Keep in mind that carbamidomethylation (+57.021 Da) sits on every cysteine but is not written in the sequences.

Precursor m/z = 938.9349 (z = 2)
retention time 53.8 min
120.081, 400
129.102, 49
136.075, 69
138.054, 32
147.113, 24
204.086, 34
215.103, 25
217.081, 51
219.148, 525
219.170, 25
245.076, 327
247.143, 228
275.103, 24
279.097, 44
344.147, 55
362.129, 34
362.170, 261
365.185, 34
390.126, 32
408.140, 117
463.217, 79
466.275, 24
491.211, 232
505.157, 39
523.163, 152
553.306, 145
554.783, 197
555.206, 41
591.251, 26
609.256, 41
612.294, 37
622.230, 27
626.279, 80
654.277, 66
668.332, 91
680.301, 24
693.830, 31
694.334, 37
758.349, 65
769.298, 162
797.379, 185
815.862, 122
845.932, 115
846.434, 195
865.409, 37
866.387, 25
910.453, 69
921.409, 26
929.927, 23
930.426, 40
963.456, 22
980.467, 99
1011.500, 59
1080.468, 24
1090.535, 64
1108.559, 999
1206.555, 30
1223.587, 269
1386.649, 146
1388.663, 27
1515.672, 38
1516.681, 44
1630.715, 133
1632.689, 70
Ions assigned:
1108.559 y_9
219.148 a_2
120.081 Imm-F
245.076 internal-DE
1223.587 y_10
362.170 b_3
491.211 b_4
247.143 b_2
554.783 y_9²⁺
797.379 y_6
769.298 b_6
523.163 internal-DEYD
1386.649 y_11
553.306 y_4
1630.715 y_13
815.862 y_13²⁺
408.140 internal-DEY
668.332 y_5
626.279 a_5
463.217 a_4
136.075 Imm-Y
910.453 y_7
654.277 b_5
758.349 y_12²⁺
1090.535 y_9-H2O
1011.500 y_8
217.081 internal-DE-CO
129.102 y_1-H2O
279.097 internal-YD
1516.681 y_12 isotope
930.426 parent-NH3²⁺
1515.672 y_12
694.334 y_11²⁺ isotope
612.294 y_10²⁺
390.126 internal-DEY-H2O
693.830 y_11²⁺
1206.555 y_10-NH3
215.103 internal-VD
147.113 y_1
466.275 y_3
929.927 parent-H2O²⁺
Peptide call: FVDEYDPTIEDSYRK
Confidence in the match: 99%
Calculated monoisotopic mass: 1875.8527 Da
Precursor mass error: +1.4 ppm
Share of listed intensity explained: 84%
Bond coverage: 12 of 14
Order taken from the database: F1-V2, Y13-R14

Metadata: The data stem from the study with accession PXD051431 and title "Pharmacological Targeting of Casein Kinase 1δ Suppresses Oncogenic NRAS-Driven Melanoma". The biological material was derived from Homo sapiens. Protease used: trypsin. Acquisition: HCD on Q Exactive.